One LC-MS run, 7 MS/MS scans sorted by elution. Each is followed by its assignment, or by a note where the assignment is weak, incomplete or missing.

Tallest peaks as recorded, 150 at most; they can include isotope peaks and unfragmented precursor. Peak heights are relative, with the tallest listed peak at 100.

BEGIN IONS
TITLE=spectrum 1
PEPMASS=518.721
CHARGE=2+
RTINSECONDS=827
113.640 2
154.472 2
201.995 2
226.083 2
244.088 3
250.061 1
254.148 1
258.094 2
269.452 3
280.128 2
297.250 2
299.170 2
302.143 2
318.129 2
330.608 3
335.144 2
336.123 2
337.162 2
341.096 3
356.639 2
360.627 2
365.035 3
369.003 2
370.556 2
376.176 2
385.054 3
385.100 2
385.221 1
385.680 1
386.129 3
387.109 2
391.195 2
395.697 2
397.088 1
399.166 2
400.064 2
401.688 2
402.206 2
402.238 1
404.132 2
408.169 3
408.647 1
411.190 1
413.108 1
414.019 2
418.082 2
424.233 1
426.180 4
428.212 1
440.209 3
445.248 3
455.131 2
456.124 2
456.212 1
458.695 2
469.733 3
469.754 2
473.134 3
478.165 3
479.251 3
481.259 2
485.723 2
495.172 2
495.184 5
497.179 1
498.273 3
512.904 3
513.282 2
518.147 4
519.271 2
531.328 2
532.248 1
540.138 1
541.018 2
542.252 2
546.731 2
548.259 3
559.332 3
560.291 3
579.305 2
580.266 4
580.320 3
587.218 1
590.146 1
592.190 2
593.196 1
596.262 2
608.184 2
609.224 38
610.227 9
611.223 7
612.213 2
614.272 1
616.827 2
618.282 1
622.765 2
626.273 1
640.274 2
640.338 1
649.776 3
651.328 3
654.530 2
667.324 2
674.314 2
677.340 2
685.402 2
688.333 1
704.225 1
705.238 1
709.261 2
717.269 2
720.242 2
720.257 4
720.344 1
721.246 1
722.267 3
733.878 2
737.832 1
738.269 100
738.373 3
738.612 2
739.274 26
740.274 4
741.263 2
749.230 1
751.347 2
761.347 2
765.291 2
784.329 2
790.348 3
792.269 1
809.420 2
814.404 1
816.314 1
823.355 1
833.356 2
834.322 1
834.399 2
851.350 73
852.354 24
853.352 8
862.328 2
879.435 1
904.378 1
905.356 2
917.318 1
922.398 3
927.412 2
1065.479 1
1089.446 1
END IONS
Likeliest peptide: [Carbamidomethyl]-GAIENC[Carbamidomethyl]C[Carbamidomethyl]R, very likely
Calculated mass: 1035.4226 Da
Explained intensity: 56%
Bond coverage: 7 of 7
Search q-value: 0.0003
Residues the ladder does not order: none
Ion assignments: 299.170 (b3+); 318.129 (y2-NH3+); 335.144 (y2+); 360.627 (y5-H2O++); 426.180 (y6++); 428.212 (b4+); 495.184 (y3+); 542.252 (b5+); 592.190 (y4-NH3+); 593.196 (y4-NH3+ isotope); 609.224 (y4+); 610.227 (y4+ isotope); 720.257 (y5-H2O+); 738.269 (y5+); 739.274 (y5+ isotope); 740.274 (y5+ 2nd isotope); 833.356 (y6-H2O+); 834.322 (y6-NH3+); 851.350 (y6+); 852.354 (y6+ isotope); 853.352 (y6+ 2nd isotope); 862.328 (b7+); 904.378 (y7-H2O+); 905.356 (y7-NH3+); 922.398 (y7+)

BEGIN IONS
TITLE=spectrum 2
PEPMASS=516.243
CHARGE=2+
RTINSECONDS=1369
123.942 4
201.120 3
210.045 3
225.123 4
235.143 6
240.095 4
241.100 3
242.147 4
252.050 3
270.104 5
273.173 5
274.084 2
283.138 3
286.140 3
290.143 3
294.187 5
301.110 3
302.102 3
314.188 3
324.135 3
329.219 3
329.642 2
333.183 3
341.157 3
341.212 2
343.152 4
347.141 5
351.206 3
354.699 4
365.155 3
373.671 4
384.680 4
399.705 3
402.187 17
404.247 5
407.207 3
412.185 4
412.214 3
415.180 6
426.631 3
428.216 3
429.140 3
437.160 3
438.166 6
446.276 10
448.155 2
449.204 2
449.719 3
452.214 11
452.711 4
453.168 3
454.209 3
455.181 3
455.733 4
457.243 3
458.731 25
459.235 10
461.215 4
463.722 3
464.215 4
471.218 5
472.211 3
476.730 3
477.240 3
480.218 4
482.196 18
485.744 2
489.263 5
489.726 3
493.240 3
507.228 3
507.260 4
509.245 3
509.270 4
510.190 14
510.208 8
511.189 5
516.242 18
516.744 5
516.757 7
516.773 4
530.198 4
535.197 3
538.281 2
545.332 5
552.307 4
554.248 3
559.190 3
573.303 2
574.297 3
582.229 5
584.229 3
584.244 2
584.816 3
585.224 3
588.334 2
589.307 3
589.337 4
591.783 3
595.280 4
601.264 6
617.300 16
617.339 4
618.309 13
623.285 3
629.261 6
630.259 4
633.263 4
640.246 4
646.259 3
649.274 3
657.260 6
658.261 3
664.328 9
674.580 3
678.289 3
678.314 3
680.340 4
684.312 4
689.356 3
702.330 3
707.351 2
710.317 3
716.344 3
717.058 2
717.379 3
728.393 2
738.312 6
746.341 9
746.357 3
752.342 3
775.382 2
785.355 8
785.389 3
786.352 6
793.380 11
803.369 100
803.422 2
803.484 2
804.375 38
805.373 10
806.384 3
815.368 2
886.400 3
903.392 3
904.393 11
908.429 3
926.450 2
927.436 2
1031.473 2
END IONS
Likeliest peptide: DLGEEH[Carbamidomethyl]FK, long shot; or DLGEE[Carbamidomethyl]HFK, long shot
Too few site-determining ions to place the modification firmly.
Ion assignments (top candidate): 201.120 (a2+); 286.140 (b3+); 294.187 (y2+); 373.671 (y5++); 402.187 (y6++); 415.180 (b4+); 449.719 (y7-H2O++); 458.731 (y7++); 459.235 (y7++ isotope); 507.228 (precursor-H2O++); 510.190 (int(GEEH[Carbamidomethyl])); 511.189 (int(GEEH[Carbamidomethyl]) isotope); 516.242 (precursor++); 516.744 (precursor++ isotope); 617.300 (y4+); 618.309 (y4+ isotope); 738.312 (b6+); 746.341 (y5+); 785.355 (y6-H2O+); 786.352 (y6-H2O+ isotope); 803.369 (y6+); 804.375 (y6+ isotope); 805.373 (y6+ 2nd isotope); 1031.473 (precursor+)

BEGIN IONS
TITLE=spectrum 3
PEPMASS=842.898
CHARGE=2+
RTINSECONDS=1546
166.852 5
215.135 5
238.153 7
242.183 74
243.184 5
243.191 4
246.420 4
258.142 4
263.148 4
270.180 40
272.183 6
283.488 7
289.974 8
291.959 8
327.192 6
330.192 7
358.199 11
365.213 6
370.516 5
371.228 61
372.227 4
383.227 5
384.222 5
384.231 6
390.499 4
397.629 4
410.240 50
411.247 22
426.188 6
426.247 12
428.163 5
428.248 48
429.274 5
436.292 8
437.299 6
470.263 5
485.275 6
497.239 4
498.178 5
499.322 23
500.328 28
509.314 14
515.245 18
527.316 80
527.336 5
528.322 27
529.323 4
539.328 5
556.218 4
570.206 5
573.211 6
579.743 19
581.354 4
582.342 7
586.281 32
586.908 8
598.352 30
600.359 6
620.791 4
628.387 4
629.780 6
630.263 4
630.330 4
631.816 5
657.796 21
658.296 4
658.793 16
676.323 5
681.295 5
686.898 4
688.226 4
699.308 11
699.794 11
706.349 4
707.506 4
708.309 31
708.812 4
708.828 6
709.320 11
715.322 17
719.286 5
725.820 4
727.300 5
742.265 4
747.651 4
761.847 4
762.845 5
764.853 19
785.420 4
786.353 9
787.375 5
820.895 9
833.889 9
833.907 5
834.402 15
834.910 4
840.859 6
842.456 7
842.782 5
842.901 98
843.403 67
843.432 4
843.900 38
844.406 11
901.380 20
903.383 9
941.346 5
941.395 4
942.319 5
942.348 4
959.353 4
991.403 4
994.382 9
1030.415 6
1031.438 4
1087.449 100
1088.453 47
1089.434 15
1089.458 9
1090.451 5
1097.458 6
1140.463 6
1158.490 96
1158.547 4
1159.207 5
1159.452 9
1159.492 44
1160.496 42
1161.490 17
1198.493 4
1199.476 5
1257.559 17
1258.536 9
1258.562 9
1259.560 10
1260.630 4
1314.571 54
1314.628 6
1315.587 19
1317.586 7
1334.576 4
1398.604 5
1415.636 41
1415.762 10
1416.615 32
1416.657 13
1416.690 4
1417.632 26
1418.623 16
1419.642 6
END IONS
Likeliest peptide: [Carbamidomethyl]-VLTGVAGEDAEC[Carbamidomethyl]HAAK, very likely
Calculated mass: 1683.7886 Da
Explained intensity: 63%
Bond coverage: 12 of 15
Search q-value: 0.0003
Residues the ladder does not order: H13-K16
Ion assignments: 242.183 (a2+); 243.184 (a2+ isotope); 258.142 (int(TGV)); 270.180 (b2+); 371.228 (b3+); 372.227 (b3+ isotope); 410.240 (b4-H2O+); 411.247 (b4-H2O+ isotope); 426.247 (y4+); 428.248 (b4+); 498.178 (int(AEC[Carbamidomethyl]H)); 499.322 (a5+); 509.314 (b5-H2O+); 527.316 (b5+); 528.322 (b5+ isotope); 529.323 (b5+ 2nd isotope); 579.743 (y11++); 586.281 (y5+); 598.352 (b6+); 657.796 (y13++); 658.296 (y13++ isotope); 699.308 (y14-H2O++); 699.794 (y14-NH3++); 708.309 (y14++); 708.812 (y14++ isotope); 715.322 (y6+); 764.853 (y15++); 786.353 (y7+); 833.889 (precursor-H2O++); 834.402 (precursor-NH3++); 834.910 (precursor-NH3++ isotope); 842.901 (precursor++); 843.403 (precursor++ isotope); 843.900 (precursor++ 2nd isotope); 844.406 (precursor++ 3rd isotope); 901.380 (y8+); 1030.415 (y9+); 1087.449 (y10+); 1088.453 (y10+ isotope); 1089.458 (y10+ 2nd isotope); 1140.463 (y11-H2O+); 1158.490 (y11+); 1257.559 (y12+); 1258.562 (y12+ isotope); 1259.560 (b12+); 1314.571 (y13+); 1398.604 (y14-NH3+); 1415.636 (y14+)

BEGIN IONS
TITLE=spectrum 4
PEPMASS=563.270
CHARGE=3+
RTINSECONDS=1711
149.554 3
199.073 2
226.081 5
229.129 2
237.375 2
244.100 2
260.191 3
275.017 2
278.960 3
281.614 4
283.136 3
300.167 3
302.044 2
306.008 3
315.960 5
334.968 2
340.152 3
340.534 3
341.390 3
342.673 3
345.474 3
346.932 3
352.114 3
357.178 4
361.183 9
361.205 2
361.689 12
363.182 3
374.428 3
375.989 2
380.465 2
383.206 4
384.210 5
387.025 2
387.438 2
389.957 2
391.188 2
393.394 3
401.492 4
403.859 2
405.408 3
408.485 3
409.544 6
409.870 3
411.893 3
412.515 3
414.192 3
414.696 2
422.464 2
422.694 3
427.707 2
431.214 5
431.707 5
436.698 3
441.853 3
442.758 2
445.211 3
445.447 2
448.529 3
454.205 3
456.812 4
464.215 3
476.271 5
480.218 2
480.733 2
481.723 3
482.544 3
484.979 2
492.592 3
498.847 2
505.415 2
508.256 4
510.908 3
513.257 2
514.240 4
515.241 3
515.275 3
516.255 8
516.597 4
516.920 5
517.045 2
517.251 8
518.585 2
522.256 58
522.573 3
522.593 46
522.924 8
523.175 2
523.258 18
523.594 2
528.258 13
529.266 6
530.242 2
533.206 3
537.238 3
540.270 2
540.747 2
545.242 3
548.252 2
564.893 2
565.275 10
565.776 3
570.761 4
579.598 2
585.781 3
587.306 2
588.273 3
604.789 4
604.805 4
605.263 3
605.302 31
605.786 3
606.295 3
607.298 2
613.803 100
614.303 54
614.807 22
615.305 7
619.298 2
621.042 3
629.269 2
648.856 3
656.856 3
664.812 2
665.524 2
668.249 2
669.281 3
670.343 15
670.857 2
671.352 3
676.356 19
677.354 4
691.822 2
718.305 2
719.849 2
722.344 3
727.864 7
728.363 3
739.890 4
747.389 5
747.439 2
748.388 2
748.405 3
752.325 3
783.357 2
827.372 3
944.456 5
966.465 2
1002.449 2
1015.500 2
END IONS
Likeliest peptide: no reliable match

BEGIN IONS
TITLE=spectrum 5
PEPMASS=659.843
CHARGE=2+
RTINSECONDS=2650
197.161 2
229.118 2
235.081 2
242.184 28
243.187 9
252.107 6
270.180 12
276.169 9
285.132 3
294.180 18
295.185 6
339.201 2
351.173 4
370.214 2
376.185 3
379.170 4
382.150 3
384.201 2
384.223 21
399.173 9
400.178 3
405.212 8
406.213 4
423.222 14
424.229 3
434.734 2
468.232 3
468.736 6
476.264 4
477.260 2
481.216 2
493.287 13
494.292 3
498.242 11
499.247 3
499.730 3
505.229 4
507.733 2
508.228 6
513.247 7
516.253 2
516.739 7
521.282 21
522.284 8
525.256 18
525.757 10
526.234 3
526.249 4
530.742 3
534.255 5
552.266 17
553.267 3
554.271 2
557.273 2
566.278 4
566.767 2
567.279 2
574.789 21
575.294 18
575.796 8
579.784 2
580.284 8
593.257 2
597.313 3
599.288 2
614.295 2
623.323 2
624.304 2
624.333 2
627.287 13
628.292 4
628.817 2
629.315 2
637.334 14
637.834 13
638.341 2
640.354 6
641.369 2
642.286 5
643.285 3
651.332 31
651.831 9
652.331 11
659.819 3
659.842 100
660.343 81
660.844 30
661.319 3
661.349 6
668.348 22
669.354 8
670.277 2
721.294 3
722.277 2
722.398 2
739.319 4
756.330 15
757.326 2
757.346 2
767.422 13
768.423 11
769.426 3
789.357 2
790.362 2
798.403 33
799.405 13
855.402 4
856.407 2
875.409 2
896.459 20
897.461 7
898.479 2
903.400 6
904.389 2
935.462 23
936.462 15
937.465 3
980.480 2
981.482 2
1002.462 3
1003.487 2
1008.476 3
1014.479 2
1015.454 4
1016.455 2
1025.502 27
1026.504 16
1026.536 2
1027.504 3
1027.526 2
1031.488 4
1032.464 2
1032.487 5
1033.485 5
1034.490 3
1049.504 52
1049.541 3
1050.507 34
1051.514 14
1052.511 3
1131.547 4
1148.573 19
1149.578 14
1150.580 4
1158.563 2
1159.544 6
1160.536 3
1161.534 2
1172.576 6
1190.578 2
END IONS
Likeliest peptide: [Carbamidomethyl]-LVNHFVEEFK, very likely
Calculated mass: 1317.6717 Da
Explained intensity: 80%
Bond coverage: 9 of 9
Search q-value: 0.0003
Residues the ladder does not order: none
Ion assignments: 229.118 (int(VE)); 242.184 (a2+); 243.187 (a2+ isotope); 252.107 (int(NH)); 270.180 (b2+); 276.169 (y2-H2O+); 285.132 (int(HF)); 294.180 (y2+); 295.185 (y2+ isotope); 376.185 (int(FVE)); 384.201 (int(HFV)); 384.223 (b3+); 399.173 (int(NHF)); 400.178 (int(NHF) isotope); 405.212 (y3-H2O+); 406.213 (y3-H2O+ isotope); 423.222 (y3+); 424.229 (y3+ isotope); 468.232 (y7++); 493.287 (a4+); 494.292 (a4+ isotope); 498.242 (int(VNHF)); 499.247 (int(VNHF) isotope); 505.229 (int(FVEE)); 513.247 (b8++); 516.253 (y8-H2O++); 516.739 (y8-NH3++); 521.282 (b4+); 522.284 (b4+ isotope); 525.256 (y8++); 525.757 (y8++ isotope); 534.255 (y4-H2O+); 552.266 (y4+); 553.267 (y4+ isotope); 554.271 (y4+ 2nd isotope); 566.278 (y9-NH3++); 574.789 (y9++); 575.294 (y9++ isotope); 575.796 (y9++ 2nd isotope); 640.354 (a5+); 651.332 (y5+); 652.331 (y5+ isotope); 659.842 (precursor++); 660.343 (precursor++ isotope); 660.844 (precursor++ 2nd isotope); 661.349 (precursor++ 3rd isotope); 668.348 (b5+); 669.354 (b5+ isotope); 767.422 (b6+); 768.423 (b6+ isotope); 769.426 (b6+ 2nd isotope); 798.403 (y6+); 799.405 (y6+ isotope); 896.459 (b7+); 897.461 (b7+ isotope); 935.462 (y7+); 936.462 (y7+ isotope); 937.465 (y7+ 2nd isotope); 1008.476 (b8-NH3+); 1025.502 (b8+); 1026.504 (b8+ isotope); 1027.504 (b8+ 2nd isotope); 1031.488 (y8-H2O+); 1032.487 (y8-NH3+); 1033.485 (y8-NH3+ isotope); 1034.490 (y8-NH3+ 2nd isotope); 1049.504 (y8+); 1050.507 (y8+ isotope); 1051.514 (y8+ 2nd isotope); 1052.511 (y8+ 3rd isotope); 1131.547 (y9-NH3+); 1148.573 (y9+); 1149.578 (y9+ isotope); 1150.580 (y9+ 2nd isotope); 1172.576 (b9+)

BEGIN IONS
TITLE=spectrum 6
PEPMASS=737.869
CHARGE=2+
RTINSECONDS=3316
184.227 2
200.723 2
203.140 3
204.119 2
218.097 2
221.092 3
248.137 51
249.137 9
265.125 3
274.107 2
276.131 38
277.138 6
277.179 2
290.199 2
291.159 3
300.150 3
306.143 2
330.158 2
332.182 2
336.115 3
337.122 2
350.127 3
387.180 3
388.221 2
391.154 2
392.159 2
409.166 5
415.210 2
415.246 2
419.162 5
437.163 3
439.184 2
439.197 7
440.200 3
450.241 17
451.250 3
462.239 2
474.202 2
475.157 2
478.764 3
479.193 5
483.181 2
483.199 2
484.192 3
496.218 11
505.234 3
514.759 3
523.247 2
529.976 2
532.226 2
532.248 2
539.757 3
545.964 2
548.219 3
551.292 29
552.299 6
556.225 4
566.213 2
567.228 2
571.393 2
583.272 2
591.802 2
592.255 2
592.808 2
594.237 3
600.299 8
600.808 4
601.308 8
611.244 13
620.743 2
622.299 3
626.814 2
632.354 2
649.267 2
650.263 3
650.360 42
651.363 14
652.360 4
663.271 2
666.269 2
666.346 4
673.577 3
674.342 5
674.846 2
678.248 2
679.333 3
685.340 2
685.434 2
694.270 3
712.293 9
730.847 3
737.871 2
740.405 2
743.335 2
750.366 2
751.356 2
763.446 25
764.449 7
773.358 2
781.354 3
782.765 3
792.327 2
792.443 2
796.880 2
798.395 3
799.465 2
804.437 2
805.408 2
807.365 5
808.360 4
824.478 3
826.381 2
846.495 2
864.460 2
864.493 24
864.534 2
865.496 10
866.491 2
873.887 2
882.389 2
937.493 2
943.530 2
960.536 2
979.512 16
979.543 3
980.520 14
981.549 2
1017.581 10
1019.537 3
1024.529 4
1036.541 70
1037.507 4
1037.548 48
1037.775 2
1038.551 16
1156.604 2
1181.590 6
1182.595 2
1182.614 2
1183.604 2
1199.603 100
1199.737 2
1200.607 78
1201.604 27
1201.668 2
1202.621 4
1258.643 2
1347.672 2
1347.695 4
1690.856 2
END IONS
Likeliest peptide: [Carbamidomethyl]-AFYGDTLVTGFAR, likely
Ion assignments: 221.092 (int(YG)); 248.137 (a2+); 276.131 (b2+); 277.138 (b2+ isotope); 306.143 (int(TGF)); 437.163 (int(YGDT)); 439.197 (b3+); 440.200 (b3+ isotope); 450.241 (y4+); 496.218 (b4+); 551.292 (y5+); 552.299 (y5+ isotope); 600.299 (y11++); 611.244 (b5+); 632.354 (y6-H2O+); 650.360 (y6+); 651.363 (y6+ isotope); 652.360 (y6+ 2nd isotope); 712.293 (b6+); 737.871 (precursor++); 763.446 (y7+); 764.449 (y7+ isotope); 807.365 (b7-H2O+); 864.493 (y8+); 865.496 (y8+ isotope); 979.512 (y9+); 980.520 (y9+ isotope); 1036.541 (y10+); 1037.548 (y10+ isotope); 1038.551 (y10+ 2nd isotope); 1181.590 (y11-H2O+); 1182.595 (y11-H2O+ isotope); 1183.604 (y11-H2O+ 2nd isotope); 1199.603 (y11+); 1200.607 (y11+ isotope); 1201.604 (y11+ 2nd isotope)

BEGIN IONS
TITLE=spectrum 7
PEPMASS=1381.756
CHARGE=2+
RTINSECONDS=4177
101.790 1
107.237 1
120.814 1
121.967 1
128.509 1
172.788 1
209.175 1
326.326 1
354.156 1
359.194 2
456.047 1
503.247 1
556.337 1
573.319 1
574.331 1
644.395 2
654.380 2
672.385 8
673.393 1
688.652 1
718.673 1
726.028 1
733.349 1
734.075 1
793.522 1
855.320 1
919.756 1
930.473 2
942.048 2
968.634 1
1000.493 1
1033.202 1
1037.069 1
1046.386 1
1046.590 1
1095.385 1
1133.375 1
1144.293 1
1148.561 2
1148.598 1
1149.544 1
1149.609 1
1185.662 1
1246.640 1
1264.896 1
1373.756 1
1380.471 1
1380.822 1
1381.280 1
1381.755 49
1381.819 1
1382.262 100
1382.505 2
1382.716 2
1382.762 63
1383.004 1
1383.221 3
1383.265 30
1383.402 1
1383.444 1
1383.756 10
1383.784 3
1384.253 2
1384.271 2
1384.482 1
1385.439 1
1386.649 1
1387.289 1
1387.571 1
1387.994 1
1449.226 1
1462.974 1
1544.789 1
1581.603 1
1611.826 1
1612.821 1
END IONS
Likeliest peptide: [Carbamidomethyl]-STLTLVPLLGVHEVVFAPVTEEQAR, toss-up
Ion assignments: 359.194 (b3+); 503.247 (y4+); 573.319 (b5+); 644.395 (a6+); 654.380 (b6-H2O+); 672.385 (b6+); 673.393 (b6+ isotope); 733.349 (y6+); 1000.493 (y9+); 1037.069 (y19-H2O++); 1246.640 (y11+); 1381.755 (precursor++); 1382.262 (precursor++ isotope); 1382.762 (precursor++ 2nd isotope); 1383.265 (precursor++ 3rd isotope); 1611.826 (y14+); 1612.821 (y14+ isotope)

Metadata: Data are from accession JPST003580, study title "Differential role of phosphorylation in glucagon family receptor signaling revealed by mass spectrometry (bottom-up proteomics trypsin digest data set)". Species of origin: Homo sapiens. Sample details: strain: FreeStyle 293-F; material: cells; treatment: GIP (1-42); dose: 1 µM; time: 10 min. Proteins were cut into peptides with trypsin.